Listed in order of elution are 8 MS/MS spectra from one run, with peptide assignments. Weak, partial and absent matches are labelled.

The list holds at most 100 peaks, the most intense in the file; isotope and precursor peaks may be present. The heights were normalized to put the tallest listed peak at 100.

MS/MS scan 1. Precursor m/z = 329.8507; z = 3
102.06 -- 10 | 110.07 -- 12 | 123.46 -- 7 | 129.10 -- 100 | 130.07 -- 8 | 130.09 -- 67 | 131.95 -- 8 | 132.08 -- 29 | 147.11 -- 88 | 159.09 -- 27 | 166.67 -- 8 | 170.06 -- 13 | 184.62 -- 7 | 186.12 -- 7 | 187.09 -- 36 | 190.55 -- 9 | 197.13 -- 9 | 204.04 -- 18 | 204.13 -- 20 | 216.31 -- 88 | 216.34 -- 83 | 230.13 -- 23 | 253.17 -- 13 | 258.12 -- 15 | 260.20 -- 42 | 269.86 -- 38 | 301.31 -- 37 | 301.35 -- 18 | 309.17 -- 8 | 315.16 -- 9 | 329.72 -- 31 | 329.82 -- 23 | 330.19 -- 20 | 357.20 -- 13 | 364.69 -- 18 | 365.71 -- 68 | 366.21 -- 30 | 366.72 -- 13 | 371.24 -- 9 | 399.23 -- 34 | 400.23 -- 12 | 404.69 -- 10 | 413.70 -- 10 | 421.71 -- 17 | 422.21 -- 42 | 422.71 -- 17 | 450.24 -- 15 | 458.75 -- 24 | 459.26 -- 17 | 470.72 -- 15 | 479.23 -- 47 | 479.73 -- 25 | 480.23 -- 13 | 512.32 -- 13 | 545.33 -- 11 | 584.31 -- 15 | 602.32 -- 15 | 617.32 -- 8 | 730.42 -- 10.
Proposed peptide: AWLREQGK, probability 90%
Precursor mass error: +0.5 ppm
Ion assignments:
147.11: y1 +K
204.13: y2 +G
309.17: y5++ +REQ
730.42: y6 +L
365.71: y6++
458.75: y7++ +W
258.12: b2 +AW
129.10: y1-H2O
130.09: y1-NH3
186.12: y2-H2O
315.16: y3-NH3
357.20: y6-NH3++
450.24: y7-NH3++
230.13: a2
399.23: int(LRE)
102.06: E immonium
159.09: W immonium
366.21: y6++ iso1
366.72: y6++ iso2
459.26: y7++ iso1

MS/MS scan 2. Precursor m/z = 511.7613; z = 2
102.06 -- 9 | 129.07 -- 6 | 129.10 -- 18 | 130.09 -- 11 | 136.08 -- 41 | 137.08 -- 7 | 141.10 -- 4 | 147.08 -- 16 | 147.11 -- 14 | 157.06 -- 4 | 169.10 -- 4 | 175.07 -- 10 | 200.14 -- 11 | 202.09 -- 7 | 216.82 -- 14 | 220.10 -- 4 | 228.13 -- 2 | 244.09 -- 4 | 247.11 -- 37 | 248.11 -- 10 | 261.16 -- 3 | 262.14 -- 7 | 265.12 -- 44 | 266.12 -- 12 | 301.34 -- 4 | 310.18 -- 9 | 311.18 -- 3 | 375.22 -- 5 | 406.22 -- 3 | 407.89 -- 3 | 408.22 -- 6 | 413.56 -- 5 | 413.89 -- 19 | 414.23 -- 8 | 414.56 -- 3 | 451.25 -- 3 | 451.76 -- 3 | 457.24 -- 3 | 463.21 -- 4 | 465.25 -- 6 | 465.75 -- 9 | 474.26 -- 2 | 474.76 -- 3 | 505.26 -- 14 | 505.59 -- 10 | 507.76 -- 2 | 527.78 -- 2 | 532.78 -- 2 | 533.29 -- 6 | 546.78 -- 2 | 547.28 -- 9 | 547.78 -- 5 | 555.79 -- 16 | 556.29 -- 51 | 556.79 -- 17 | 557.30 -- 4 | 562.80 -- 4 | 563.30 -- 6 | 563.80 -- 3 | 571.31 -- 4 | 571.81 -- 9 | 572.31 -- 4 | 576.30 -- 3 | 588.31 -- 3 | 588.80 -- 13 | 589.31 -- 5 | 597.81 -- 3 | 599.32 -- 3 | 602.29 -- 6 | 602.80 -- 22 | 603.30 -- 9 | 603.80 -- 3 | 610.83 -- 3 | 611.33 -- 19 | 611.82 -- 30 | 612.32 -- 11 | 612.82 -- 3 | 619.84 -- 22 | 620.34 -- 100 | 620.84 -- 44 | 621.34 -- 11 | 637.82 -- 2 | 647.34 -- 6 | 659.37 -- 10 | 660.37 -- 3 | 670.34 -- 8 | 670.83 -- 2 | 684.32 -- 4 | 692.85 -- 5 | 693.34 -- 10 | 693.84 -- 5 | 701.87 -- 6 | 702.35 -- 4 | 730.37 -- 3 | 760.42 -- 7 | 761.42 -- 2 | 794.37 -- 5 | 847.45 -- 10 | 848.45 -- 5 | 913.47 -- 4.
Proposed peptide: SSSTGNLLDK picked at isotope +1, probability 80%
Ion assignments:
147.11: y1 +K
262.14: y2 +D
375.22: y3 +L
659.37: y6 +GNL
760.42: y7 +T
847.45: y8 +S
175.07: b2 +SS
129.10: y1-H2O
130.09: y1-NH3
157.06: b2-H2O
244.09: b3-H2O
147.08: a2
660.37: y6 iso1
761.42: y7 iso1
848.45: y8 iso1

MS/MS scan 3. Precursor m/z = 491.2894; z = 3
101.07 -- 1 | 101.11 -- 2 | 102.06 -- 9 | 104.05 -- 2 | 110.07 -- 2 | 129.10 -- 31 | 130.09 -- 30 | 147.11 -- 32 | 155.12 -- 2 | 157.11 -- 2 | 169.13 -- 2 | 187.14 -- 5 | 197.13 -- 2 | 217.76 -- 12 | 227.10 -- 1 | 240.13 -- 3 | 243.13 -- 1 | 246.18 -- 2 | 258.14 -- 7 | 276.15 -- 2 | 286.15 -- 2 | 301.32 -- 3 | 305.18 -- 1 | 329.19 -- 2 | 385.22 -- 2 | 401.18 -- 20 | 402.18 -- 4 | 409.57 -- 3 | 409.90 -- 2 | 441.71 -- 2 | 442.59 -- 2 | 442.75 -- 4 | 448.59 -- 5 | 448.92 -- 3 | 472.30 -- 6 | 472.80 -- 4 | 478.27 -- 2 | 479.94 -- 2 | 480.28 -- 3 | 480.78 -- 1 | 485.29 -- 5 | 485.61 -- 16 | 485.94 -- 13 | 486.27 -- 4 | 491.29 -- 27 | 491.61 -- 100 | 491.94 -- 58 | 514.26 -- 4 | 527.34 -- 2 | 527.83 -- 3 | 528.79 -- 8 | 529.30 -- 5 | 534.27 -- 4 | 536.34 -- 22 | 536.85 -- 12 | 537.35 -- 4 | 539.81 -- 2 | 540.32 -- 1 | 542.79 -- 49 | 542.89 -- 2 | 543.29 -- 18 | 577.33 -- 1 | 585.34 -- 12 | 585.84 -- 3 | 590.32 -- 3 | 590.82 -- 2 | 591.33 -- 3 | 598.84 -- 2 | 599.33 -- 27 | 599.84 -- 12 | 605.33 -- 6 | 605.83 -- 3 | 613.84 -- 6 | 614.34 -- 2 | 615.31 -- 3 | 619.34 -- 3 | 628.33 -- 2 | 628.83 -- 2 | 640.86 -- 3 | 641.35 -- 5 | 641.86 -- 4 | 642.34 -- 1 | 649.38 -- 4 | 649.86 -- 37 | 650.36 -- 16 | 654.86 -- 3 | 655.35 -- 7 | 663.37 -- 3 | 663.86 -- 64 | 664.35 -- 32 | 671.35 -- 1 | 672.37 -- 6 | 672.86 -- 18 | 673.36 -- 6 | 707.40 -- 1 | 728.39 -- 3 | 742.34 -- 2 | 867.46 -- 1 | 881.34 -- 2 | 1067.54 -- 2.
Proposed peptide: none found

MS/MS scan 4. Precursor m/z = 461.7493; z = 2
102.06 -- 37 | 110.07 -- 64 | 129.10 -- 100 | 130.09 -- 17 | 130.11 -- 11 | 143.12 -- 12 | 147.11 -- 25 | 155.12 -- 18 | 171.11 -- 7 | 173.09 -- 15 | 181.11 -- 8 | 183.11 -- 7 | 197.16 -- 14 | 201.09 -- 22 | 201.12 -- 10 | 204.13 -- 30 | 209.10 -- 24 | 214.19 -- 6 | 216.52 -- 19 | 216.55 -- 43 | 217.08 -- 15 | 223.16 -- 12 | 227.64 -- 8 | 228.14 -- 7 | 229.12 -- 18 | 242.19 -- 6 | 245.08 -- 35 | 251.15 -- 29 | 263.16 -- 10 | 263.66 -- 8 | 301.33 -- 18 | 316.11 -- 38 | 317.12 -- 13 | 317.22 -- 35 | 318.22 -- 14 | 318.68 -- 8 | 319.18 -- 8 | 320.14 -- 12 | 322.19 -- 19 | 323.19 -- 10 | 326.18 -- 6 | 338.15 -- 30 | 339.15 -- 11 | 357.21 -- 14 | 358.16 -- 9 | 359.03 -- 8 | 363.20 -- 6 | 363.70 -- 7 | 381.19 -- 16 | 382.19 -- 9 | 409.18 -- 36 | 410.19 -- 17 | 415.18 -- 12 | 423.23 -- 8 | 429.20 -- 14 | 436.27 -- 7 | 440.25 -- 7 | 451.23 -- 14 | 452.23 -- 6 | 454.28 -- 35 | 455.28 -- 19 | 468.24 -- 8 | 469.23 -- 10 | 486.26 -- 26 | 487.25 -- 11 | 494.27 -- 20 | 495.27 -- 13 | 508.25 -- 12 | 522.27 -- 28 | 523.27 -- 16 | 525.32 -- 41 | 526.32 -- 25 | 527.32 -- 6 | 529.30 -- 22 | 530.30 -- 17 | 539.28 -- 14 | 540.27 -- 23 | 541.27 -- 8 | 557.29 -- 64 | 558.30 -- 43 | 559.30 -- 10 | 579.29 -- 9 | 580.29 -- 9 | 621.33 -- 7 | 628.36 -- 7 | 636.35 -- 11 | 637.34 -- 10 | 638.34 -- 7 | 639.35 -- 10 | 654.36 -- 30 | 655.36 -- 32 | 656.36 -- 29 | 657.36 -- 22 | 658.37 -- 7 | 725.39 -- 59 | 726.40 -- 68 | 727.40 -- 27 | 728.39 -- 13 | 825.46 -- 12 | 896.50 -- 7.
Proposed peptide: no confident match
A peptide near this m/z would explain some peaks: KLDEAVAEAHLGK, 3+, precursor 460.92. Ions: y1 147.11, y2 204.13, b2 242.19, y3 317.22, b3 357.21, y4 454.28, b4 486.26, y5 525.32, b5 557.29, y6 654.36, b6 656.36, y7 725.39, b7 727.40

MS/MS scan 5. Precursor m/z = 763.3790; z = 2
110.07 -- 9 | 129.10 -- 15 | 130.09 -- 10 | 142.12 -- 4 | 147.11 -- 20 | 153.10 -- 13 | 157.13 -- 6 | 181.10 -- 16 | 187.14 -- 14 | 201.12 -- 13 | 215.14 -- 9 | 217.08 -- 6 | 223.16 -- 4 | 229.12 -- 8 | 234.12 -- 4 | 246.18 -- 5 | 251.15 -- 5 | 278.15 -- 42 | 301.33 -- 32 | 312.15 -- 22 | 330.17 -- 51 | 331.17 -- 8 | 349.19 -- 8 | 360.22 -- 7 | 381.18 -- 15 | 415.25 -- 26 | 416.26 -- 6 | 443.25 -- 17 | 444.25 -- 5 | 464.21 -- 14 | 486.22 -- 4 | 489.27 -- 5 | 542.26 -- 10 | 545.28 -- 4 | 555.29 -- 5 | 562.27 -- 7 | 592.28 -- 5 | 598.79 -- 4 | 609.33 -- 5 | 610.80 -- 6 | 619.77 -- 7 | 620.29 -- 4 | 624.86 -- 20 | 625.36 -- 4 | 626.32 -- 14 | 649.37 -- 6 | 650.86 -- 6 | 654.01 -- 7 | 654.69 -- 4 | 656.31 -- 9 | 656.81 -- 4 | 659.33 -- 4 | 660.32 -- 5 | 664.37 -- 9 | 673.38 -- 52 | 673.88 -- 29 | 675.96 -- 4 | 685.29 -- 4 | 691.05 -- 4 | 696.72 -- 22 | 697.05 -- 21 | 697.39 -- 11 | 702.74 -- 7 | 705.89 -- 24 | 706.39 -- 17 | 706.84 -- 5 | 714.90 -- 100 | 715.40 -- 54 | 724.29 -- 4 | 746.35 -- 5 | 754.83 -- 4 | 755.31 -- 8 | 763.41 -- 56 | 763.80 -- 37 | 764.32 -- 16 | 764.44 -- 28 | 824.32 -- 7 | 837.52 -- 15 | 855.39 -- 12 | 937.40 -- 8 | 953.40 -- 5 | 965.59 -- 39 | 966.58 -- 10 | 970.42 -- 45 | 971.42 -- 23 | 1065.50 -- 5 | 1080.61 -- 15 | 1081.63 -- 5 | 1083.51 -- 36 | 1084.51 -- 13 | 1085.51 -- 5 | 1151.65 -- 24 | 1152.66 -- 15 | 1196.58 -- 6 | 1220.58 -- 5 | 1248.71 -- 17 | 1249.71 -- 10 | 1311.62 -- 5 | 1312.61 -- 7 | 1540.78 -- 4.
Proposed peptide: no peptide assigned

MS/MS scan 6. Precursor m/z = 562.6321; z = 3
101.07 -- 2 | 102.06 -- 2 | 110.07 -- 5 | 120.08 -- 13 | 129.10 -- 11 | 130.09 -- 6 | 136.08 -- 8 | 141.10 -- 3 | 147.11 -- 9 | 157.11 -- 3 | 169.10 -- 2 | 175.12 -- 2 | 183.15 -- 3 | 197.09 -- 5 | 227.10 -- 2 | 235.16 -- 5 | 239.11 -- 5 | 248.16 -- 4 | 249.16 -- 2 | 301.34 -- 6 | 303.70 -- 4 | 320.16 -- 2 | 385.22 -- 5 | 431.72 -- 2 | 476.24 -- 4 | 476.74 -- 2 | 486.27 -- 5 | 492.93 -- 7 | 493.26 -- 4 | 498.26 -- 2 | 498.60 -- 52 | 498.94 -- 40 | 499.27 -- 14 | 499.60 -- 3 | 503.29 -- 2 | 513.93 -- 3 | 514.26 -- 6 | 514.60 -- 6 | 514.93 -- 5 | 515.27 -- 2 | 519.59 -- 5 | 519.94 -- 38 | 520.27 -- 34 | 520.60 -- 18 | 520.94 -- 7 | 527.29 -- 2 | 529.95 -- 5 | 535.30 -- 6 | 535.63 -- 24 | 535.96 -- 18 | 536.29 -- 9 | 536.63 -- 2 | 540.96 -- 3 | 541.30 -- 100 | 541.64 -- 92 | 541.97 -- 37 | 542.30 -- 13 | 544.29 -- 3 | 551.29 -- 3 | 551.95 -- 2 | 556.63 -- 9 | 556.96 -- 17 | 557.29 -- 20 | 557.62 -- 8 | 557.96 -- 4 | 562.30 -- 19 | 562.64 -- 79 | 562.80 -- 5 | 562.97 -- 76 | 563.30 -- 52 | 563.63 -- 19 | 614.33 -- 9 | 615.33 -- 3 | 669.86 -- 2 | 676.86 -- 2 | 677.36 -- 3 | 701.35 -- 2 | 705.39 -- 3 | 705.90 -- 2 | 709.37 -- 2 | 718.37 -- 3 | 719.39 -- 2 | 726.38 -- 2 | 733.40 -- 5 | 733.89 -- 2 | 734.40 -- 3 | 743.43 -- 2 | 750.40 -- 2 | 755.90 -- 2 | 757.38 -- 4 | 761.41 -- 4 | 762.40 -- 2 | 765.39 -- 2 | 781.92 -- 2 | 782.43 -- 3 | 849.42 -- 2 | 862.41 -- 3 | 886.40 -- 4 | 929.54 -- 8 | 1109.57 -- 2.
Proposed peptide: not identified

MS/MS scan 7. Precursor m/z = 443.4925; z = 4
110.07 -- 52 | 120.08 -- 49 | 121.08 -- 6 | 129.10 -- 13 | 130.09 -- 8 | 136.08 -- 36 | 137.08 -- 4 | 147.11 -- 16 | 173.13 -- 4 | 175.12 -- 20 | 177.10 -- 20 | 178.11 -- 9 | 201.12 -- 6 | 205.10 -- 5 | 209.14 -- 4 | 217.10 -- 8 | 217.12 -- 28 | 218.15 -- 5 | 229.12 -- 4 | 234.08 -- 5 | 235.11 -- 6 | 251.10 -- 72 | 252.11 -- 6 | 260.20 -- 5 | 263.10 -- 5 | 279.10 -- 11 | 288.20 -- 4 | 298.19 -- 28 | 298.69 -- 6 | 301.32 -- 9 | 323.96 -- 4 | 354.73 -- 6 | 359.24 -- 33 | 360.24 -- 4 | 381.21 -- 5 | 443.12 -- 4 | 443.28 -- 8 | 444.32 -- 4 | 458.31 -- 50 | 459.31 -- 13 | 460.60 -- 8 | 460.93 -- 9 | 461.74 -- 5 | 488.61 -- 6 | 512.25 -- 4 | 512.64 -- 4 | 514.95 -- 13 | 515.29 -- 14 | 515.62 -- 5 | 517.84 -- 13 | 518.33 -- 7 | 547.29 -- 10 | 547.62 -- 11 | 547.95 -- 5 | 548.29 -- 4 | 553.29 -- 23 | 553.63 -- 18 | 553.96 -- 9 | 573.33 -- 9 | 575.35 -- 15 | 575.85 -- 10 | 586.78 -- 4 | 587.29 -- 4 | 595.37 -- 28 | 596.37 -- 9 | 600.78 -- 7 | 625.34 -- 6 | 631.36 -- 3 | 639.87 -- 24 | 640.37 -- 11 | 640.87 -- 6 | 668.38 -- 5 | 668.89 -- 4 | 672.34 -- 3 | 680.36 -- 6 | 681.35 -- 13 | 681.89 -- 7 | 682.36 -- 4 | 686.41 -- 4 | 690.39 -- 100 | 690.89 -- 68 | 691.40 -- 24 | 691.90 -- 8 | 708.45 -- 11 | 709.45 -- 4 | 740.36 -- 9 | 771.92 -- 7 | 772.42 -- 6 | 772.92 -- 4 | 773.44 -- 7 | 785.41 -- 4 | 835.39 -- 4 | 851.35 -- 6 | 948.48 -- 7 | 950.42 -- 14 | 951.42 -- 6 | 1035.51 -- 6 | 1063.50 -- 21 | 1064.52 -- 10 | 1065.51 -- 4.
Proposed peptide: no confident match

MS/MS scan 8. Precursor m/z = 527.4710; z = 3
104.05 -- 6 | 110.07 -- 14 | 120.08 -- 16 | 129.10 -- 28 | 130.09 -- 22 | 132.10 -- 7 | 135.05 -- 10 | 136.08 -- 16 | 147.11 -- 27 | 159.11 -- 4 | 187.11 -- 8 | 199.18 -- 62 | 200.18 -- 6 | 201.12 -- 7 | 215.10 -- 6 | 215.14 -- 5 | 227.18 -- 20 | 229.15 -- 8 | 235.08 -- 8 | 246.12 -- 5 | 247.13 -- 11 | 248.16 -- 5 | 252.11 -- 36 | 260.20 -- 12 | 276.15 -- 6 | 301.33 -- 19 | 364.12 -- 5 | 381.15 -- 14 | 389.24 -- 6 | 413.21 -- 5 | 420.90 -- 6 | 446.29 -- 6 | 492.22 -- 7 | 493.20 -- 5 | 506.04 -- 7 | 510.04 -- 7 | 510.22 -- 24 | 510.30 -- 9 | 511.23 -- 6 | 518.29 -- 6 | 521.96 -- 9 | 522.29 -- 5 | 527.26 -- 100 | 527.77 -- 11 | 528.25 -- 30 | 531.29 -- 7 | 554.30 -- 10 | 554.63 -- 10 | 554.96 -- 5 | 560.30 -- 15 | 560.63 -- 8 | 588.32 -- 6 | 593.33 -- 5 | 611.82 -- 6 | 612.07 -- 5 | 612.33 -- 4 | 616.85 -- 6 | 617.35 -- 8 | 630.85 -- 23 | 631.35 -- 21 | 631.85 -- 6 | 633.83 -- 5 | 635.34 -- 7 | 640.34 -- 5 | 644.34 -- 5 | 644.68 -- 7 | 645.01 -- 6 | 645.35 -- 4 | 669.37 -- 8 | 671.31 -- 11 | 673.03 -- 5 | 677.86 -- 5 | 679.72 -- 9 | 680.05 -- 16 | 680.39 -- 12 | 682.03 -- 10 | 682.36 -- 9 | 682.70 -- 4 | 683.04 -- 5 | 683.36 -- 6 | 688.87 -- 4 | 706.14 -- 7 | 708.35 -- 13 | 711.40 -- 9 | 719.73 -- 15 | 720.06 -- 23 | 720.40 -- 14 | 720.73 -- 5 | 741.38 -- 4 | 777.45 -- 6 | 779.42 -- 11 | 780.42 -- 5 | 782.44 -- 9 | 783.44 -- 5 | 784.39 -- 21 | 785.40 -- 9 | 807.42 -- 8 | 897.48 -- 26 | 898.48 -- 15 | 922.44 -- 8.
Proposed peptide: none found

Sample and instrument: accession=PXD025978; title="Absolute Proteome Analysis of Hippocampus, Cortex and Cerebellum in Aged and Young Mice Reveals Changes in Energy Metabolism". Source species: Mus musculus. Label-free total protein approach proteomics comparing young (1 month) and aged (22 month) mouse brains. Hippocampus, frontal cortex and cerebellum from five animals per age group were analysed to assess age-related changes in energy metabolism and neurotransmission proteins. The sample: strain: C57BL/10J; extract: SDS lysate, MED FASP LysC and trypsin digest. Proteins were proteolysed with trypsin. Fragment spectra were generated by HCD and measured on Q Exactive HF.